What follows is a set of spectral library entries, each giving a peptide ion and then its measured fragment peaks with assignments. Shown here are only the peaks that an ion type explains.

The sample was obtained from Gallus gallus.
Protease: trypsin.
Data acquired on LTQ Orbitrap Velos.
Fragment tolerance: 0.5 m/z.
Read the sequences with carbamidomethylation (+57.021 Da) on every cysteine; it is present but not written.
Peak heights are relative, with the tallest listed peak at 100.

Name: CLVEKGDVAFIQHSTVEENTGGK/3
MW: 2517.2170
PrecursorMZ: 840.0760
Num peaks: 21
373.37 16 b3
580.05 45 y11++
605.39 15 y6
673.39 24 y19+++
749.52 33 b13++ or y21+++
793.11 100 b14++
802.64 17 b7
859.17 24 y16++
934.65 51 y9
935.84 22 y9 isotope
945.33 81 y18++
1009.08 17 y19++
1021.68 88 y10
1022.67 40 y10 isotope
1073.75 27 y20++
1119.74 26 b10
1120.66 20 b10 isotope
1123.38 50 y21++
1286.86 20 y12
1360.82 21 b12
1361.93 19 b12 isotope
Reliability: 99%

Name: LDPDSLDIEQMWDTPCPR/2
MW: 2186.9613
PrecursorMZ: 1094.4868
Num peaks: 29
528.26 10 b5
529.28 38 y4
630.39 42 y5
641.37 12 b6
745.40 37 y6
756.60 8 b7
869.56 20 b8
931.59 58 y7
932.58 11 y7 isotope
980.74 100 y16++
998.63 20 b9
1062.59 40 y8
1063.59 15 y8 isotope
1172.66 9 y9-H2O
1173.70 13 y9-NH3
1190.67 30 y9
1191.86 15 y9 isotope
1257.76 22 b11
1258.76 14 b11 isotope
1319.68 63 y10
1432.88 21 y11
1433.84 8 y11 isotope
1443.85 21 b12
1547.94 25 y12
1548.95 10 y12 isotope
1558.88 18 b13
1559.86 15 b13 isotope
1659.92 16 b14
1661.05 18 y13
Reliability: 99%